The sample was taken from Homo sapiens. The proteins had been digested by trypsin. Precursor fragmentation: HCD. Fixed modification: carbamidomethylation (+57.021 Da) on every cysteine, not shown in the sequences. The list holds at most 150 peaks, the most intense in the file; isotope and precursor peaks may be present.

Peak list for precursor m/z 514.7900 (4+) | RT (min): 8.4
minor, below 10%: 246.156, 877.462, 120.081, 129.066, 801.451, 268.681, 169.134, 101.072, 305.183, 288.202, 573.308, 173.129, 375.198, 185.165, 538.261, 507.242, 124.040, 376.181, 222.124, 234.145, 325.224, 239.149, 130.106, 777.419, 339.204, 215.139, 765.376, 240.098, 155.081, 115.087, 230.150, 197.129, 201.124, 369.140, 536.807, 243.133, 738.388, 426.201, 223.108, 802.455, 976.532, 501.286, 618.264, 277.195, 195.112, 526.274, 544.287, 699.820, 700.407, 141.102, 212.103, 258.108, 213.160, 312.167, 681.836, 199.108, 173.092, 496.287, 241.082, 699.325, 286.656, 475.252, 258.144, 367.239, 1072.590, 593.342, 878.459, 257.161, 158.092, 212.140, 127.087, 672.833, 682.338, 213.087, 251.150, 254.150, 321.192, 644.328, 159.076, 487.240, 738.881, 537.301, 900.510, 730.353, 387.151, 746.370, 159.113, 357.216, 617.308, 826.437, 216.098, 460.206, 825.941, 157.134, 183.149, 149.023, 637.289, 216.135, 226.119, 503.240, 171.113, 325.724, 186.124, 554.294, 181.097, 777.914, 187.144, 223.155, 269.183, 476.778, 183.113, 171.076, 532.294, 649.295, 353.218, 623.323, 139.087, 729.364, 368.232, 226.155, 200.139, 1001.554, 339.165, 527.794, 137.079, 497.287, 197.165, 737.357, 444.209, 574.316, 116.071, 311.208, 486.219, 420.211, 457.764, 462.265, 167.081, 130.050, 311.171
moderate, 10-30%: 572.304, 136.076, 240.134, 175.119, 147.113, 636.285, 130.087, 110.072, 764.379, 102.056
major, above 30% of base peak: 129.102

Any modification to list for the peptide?
No, none to report.

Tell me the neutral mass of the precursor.
Neutral mass = 4 × (m/z − 1.00728) = 2055.131 Da.

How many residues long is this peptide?
A total of 18 residues.

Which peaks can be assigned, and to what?
immonium Q (101.07), immonium E (102.06), b2-H2O^2 (120.08), y1-H2O (129.10), y1-NH3 (130.09), y1-H2O isotope (130.11), y1 (147.11), y2-H2O (216.14), y2 (234.15), b2-H2O (239.15), b2-NH3 (240.13), b2 (257.16), y3 (305.18), int. KPV (325.22), b3-NH3 (368.23), int. EEQ-H2O (369.14), int. EEQ (387.15), y4 (420.21), int. KESD (460.21), b8^2 (476.78), int. EEQV (486.22), y5 (507.24), b9-NH3^2 (532.29), y10-NH3^2 (544.29), y6 (636.29), y6 isotope (637.29), y12-H2O^2 (672.83), y12^2 (681.84), y12^2 isotope (682.34), y13^2 (738.39), y7-H2O (746.37), y7 (764.38), y8 (877.46), y8 isotope (878.46), y9 (976.53)

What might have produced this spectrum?
KQKPVLEEQVIKESDASK, confident

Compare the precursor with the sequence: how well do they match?
The m/z calculates to 514.7876, so the error is +4.7 ppm.

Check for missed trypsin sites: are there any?
2 in total, after K1 and K12.

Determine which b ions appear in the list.
b2 and b8.

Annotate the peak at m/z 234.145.
The annotation at m/z 234.145 is y2, which stands for the last 2 residues (SK), charge 1+.